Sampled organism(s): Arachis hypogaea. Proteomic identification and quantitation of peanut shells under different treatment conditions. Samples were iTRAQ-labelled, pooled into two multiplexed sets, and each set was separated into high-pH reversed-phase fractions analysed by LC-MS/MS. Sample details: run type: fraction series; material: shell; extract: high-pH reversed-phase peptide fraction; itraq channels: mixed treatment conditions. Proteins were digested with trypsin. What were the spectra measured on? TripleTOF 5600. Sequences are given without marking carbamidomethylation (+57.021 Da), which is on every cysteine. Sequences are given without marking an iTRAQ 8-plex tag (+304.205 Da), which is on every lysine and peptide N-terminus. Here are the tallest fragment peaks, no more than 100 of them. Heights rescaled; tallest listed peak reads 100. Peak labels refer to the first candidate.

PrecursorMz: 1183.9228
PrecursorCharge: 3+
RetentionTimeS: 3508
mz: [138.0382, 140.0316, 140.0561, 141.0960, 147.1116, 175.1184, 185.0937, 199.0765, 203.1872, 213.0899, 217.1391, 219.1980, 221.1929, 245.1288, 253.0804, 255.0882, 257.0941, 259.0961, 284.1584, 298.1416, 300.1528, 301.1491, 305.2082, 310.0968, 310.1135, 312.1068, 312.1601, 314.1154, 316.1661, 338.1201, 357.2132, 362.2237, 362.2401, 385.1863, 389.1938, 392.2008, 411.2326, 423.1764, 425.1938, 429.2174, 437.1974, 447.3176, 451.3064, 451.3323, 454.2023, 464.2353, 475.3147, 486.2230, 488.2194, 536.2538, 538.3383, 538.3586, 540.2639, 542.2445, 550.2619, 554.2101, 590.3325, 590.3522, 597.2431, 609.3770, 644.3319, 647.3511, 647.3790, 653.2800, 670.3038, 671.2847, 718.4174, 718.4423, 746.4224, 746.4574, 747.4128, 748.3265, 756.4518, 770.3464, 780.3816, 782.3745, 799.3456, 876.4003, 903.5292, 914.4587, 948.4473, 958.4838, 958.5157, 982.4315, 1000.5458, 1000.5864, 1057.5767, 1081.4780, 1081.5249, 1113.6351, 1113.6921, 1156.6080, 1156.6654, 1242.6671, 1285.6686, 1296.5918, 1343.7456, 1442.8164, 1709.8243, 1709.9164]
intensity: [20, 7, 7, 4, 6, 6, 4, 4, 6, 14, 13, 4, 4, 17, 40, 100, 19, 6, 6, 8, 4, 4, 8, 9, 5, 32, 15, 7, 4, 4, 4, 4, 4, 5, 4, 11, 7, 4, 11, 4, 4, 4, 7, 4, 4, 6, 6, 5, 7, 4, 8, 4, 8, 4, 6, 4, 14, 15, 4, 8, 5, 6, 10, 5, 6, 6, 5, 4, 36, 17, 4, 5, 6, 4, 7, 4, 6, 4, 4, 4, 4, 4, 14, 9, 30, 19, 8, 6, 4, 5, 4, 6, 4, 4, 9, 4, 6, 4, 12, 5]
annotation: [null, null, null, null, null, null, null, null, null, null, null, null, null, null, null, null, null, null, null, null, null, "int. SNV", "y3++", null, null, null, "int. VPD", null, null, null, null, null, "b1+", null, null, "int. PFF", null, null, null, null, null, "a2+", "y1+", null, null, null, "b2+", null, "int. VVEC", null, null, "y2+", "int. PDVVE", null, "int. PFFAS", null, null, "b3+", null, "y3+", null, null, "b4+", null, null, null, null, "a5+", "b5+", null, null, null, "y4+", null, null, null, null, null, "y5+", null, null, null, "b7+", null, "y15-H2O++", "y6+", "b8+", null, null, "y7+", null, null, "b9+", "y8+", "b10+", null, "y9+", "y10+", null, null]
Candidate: GLN(deam)GVPDVVECSFVQSNVTELPFFASK
Confidence: firm, 99%
PTMs: deamidation on N3
Calculated monoisotopic mass: 3548.8322 Da
Error: -24.1 ppm
Bonds covered: 19 of 26